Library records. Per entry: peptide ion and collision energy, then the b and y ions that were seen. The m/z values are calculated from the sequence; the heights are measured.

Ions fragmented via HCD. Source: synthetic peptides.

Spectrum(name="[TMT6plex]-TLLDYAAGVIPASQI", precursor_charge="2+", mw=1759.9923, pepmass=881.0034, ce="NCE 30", peakList=[(260.160,6,"y_2+"),(331.218,2,"b_1+"),(347.193,13,"y_3+"),(418.230,5,"y_4+"),(444.302,4,"b_2+"),(515.282,100,"y_5+"),(557.386,5,"b_3+"),(628.366,19,"y_6+"),(672.413,19,"b_4+"),(835.476,12,"b_5+"),(906.513,16,"b_6+"),(977.551,17,"b_7+"),(1034.572,40,"b_8+"),(1133.640,62,"b_9+"),(1246.724,54,"b_10+")])

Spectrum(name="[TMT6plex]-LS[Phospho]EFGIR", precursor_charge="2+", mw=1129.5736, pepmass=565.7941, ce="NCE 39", peakList=[(175.119,100,"y_1+"),(288.203,7,"y_2+"),(343.254,28,"b_1+"),(345.224,14,"y_3+"),(492.293,67,"y_4+"),(621.336,19,"y_5+"),(639.295,5,"b_3+"),(786.364,4,"b_4+"),(843.385,9,"b_5+"),(956.469,2,"b_6+")])

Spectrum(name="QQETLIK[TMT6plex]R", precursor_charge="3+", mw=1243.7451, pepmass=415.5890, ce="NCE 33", peakList=[(175.119,30,"y_1+"),(266.692,18,"y_2++"),(323.234,40,"y_3++"),(379.776,34,"y_4++"),(430.300,64,"y_5++"),(494.821,100,"y_6++"),(535.824,5,"b_7++"),(558.851,14,"y_7++")])

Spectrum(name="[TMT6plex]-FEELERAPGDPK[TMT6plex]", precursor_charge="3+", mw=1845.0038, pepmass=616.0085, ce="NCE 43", peakList=[(237.168,2,"y_2++"),(371.718,2,"y_5++"),(376.276,15,"y_1+"),(377.239,8,"b_1+"),(473.328,100,"y_2+"),(485.288,3,"y_7++"),(506.281,12,"b_2+"),(517.279,11,"b_6++"),(552.798,1,"b_7++"),(588.355,1,"y_3+"),(606.351,1,"y_9++"),(635.324,22,"b_3+"),(645.377,2,"y_4+"),(687.349,28,"b_10++"),(742.430,5,"y_5+"),(748.408,10,"b_4+"),(813.467,1,"y_6+"),(877.450,7,"b_5+")])

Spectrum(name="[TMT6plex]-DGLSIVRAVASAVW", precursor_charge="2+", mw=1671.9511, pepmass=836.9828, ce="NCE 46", peakList=[(205.097,40,"y_1+"),(304.166,8,"y_2+"),(345.197,53,"b_1+"),(402.219,34,"b_2+"),(485.798,27,"b_7++"),(515.303,37,"b_3+"),(521.316,9,"b_8++"),(570.851,11,"b_9++"),(602.335,91,"b_4+"),(606.369,6,"b_10++"),(636.377,8,"y_12++"),(649.885,22,"b_11++"),(685.404,11,"b_12++"),(715.419,100,"b_5+"),(814.487,30,"b_6+"),(859.478,5,"y_8+"),(958.547,4,"y_9+"),(1071.631,4,"y_10+"),(1298.763,4,"b_11+"),(1328.769,14,"y_13+")])